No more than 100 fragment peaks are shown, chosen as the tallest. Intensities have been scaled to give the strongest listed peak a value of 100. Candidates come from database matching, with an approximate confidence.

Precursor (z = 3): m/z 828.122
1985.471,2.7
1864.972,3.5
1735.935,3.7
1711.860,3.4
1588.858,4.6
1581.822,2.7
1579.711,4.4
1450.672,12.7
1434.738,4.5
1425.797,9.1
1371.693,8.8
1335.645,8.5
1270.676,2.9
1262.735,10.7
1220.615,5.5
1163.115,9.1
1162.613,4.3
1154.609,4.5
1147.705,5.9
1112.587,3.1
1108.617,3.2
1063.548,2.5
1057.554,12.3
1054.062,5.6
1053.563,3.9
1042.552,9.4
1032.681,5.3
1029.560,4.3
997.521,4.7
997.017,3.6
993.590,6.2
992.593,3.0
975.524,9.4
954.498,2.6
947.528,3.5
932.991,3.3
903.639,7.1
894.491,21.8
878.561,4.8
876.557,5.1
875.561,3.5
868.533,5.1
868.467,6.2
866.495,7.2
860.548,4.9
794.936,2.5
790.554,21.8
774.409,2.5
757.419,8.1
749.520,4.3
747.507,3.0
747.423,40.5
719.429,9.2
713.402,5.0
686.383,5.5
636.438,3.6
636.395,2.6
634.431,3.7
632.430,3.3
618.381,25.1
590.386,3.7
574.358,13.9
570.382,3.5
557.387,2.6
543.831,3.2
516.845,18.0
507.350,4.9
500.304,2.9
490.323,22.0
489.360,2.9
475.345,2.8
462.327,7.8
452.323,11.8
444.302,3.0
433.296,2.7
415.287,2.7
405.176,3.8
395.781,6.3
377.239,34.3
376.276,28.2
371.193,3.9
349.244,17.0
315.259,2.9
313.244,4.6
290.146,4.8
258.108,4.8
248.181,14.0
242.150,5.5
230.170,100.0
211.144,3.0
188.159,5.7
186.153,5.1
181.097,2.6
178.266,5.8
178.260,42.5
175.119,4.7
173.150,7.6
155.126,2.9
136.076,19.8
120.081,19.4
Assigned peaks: {"y1": 376.28, "y3": 790.55, "y3^2+": 395.78, "y4": 903.64, "y4^2+": 452.32, "y5": 1032.68, "y5^2+": 516.85, "y6": 1147.71, "y6^2+": 574.36, "y7": 1262.74, "y8": 1425.80, "y8^2+": 713.40, "y9": 1588.86, "y9^2+": 794.94, "y10": 1735.94, "y10^2+": 868.47, "y11": 1864.97, "y11^2+": 932.99, "y12^2+": 997.02, "y13^2+": 1053.56, "b1": 377.24, "b2": 490.32, "b3": 618.38, "b4": 747.42, "b5": 894.49, "b6": 1057.55, "b7": 1220.62, "b8": 1335.65, "b9": 1450.67, "b10": 1579.71, "a1": 349.24, "a2": 462.33, "a3": 590.39, "a4": 719.43, "a5": 866.50, "a6": 1029.56, "LQ internal": 242.15, "QE internal": 258.11, "LQE internal": 371.19, "QEF internal": 405.18, "GK[TMT6plex] internal": 415.29, "imm(F)": 120.08, "imm(Y)": 136.08, "whole tag": 230.17, "y12^2+ M+1": 997.52, "y13^2+ M+1": 1054.06}
Call: [TMT6plex]-FLQEFYYDDELGK[TMT6plex]K[TMT6plex] - near certain
Modifications: a TMT 6/10/11-plex tag on the N-terminus, a TMT 6/10/11-plex tag on K13 and a TMT 6/10/11-plex tag on K14
Theoretical neutral mass: 2481.3400 Da
Matched intensity: 67%
Cleavages seen: 12 of 13
From protein: DNA replication licensing factor MCM7 (Mcm7, A0A8C2MVH8)
Protein positions: 16-29
Protein's organism: Cricetulus griseus
Precursor neutral mass: 2481.344 Da
Order not shown by the fragments: G12-K13

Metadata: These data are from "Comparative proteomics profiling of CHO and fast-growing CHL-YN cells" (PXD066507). The sample comes from Cricetulus griseus. The enzyme used for digestion was trypsin. Instrument used: Orbitrap Fusion Lumos. Fragmentation used: HCD.